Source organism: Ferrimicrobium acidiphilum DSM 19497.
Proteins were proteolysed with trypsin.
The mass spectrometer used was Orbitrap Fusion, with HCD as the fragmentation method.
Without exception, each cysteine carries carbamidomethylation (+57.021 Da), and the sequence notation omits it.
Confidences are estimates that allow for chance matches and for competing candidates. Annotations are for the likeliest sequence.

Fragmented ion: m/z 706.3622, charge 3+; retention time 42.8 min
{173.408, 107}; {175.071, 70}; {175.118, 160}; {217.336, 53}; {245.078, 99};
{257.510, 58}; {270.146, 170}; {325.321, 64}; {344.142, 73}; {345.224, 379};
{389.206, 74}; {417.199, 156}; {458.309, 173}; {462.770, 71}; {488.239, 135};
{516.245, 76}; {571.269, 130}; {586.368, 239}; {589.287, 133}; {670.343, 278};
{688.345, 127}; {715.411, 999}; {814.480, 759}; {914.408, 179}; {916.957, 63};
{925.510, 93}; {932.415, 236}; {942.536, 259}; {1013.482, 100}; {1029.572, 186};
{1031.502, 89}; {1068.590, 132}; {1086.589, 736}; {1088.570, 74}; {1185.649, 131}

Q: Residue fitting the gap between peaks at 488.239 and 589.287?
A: The interval measures 101.048 and matches threonine (T), residue mass 101.048.

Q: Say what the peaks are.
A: 175.118 (y(1)); 345.224 (y(3)); 458.309 (y(4)); 586.368 (y(5)); 715.411 (y(6)); 814.480 (y(7)); 942.536 (y(8)); 1029.572 (y(9)); 1086.589 (y(10)); 1185.649 (y(11)); 175.071 (b(2)); 417.199 (b(4)); 488.239 (b(5)); 589.287 (b(6)); 688.345 (b(7)); 932.415 (b(9)); 1031.502 (b(10)); 925.510 (y(8)-NH3); 462.770 (y(8)-H2O++); 1068.590 (y(10)-H2O); 270.146 (b(3)-H2O); 571.269 (b(6)-H2O); 670.343 (b(7)-H2O); 914.408 (b(9)-H2O); 1013.482 (b(10)-H2O); 389.206 (a(4)); 245.078 (DE internal)

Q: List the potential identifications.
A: SSLEATVDEVGSQVEQLGIR
Certainty: near certain, 99%

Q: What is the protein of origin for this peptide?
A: Gamma-glutamylputrescine oxidoreductase (puuB1, A0A0D8FYB6), residues 99 to 118.